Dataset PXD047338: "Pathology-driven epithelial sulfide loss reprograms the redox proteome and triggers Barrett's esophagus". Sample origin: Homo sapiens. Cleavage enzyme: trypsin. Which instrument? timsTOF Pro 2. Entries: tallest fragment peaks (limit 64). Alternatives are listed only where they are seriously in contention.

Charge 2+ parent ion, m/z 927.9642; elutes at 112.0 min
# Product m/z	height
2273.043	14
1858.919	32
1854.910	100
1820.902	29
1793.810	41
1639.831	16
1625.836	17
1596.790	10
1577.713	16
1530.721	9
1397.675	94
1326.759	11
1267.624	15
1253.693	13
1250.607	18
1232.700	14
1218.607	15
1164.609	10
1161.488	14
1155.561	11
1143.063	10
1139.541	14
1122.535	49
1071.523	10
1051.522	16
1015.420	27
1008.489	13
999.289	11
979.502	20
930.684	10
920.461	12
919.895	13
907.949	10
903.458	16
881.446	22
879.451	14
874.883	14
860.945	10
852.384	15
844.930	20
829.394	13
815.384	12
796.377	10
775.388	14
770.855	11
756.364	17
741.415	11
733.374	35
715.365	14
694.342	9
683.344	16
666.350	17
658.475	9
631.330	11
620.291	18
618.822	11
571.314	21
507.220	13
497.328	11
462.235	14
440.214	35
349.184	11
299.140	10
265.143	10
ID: TM[+31.9898]LELLNQLDGFEATK
P(correct): 35%
Lower-ranked matches: other [65%]
Neutral mass: 1853.914 Da
Peak identities:
620.291 b5
715.365 b6-H2O
733.374 b6
1008.489 y9
1071.523 b9-NH3
1122.535 y10
1854.910 precursor